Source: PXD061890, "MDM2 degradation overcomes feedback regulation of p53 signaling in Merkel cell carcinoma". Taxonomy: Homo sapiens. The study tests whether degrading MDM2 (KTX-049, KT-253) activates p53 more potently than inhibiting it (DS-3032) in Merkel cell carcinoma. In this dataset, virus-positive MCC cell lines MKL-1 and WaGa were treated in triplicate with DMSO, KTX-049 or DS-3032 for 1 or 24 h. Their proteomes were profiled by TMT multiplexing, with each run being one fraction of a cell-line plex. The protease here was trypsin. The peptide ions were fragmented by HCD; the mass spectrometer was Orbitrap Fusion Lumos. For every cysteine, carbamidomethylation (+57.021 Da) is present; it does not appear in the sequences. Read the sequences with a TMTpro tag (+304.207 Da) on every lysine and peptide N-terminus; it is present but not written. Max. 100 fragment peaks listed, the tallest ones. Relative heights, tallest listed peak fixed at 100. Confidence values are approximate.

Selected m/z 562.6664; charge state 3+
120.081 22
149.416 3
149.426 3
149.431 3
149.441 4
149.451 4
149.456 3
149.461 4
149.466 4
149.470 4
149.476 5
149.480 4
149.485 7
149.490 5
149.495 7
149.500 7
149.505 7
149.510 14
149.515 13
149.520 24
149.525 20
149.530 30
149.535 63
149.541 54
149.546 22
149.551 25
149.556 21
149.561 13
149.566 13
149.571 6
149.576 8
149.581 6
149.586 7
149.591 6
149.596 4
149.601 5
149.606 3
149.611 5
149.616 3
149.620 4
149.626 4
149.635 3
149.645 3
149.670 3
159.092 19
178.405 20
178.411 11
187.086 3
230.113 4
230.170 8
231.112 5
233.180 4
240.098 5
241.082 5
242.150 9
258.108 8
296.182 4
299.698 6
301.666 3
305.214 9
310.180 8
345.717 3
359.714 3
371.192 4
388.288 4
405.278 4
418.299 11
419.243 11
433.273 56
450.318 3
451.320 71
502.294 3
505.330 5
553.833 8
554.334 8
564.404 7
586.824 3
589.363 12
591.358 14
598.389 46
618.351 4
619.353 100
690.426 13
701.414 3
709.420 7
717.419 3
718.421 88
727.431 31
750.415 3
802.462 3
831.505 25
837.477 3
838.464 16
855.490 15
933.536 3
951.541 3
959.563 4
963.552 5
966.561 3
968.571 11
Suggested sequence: QWVIQEFK
Probability: 99%
Modified residues: only the fixed ones
Formula: C68[13C]14H126N14[15N]4O19
Precursor error: -1.4 ppm
Organism: Homo sapiens
Residues whose order the peaks leave open: none
What each peak is:
immonium F: 120.081
immonium W: 159.092
int QE-CO: 230.113
int QE-H2O: 240.098
int IQ: 242.150
int QE: 258.108
y2++: 299.698
whole tag: 305.214
int IQE: 371.192
a1: 405.278
y4-H2O++: 419.243
b1: 433.273
y1: 451.320
a2: 591.358
y2: 598.389
b2: 619.353
a3: 690.426
y3-H2O: 709.420
b3: 718.421
y3: 727.431
b4: 831.505
y4-H2O: 837.477
y4-NH3: 838.464
y4: 855.490
y5-NH3: 951.541
b5: 959.563
y5: 968.571